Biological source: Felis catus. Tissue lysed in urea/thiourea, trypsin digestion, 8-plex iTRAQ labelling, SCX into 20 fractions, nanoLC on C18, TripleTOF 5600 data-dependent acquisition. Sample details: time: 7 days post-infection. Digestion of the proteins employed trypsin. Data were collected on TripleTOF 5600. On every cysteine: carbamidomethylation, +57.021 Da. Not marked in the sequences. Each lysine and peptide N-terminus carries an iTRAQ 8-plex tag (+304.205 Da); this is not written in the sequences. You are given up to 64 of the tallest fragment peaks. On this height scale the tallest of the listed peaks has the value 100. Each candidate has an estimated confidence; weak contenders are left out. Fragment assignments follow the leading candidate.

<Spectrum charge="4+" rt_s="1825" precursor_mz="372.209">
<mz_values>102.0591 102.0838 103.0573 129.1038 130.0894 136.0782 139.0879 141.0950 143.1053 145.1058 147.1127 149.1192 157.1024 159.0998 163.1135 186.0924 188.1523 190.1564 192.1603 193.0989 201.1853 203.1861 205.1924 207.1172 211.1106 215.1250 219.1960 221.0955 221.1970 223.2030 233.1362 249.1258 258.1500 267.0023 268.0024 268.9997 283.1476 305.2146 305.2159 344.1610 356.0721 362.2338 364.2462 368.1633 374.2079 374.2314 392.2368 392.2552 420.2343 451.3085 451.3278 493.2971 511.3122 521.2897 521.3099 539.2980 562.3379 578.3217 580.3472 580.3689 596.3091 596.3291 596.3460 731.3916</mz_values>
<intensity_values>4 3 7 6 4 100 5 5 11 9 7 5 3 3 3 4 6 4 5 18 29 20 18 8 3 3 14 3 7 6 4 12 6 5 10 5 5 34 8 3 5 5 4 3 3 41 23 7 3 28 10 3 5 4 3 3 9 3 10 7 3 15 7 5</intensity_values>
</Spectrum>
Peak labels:
mz,ion
580.37,y2
596.33,b3
521.31,b2-H2O
578.32,b3-H2O
364.25,a1
511.31,a2
368.16,int(FGY)
136.08,imm(Y)
305.21,tag ion
Possible identities:
* SFGYFEK [0.85]
Modified residues: only the fixed ones
Formula: C57[13C]14H104N14[15N]2O18
Calculated mass: 1484.8125 Da
Organism: Felis catus
Residues the ladder does not order: S1-G3, Y4-F5, E6-K7